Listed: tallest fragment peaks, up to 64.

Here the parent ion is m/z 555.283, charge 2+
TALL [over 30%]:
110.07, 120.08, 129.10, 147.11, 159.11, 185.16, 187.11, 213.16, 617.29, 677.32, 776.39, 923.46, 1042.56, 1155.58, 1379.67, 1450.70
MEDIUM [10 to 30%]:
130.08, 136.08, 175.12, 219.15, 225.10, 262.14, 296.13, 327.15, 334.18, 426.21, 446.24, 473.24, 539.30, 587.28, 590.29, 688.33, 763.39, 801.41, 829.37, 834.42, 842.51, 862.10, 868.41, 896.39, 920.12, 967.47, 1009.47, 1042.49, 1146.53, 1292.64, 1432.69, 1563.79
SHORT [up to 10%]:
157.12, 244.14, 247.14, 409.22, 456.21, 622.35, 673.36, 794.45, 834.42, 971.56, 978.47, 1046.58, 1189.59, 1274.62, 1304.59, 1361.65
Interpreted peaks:
y1: 175.12
y5: 590.29
y6: 677.32
y7: 776.39
y8: 923.46
b2: 187.11
b3: 334.18
immonium F: 120.08
Best match: SVFVSTNAER
Estimated probability: 0.99
Also possible: none found
Mods: none
Explained intensity: 23%
Bonds covered: 5 of 9
Neutral mass: 1108.551 Da
Residues whose order the peaks leave open: S1-V2, T6-E9

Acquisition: The sample was digested using trypsin.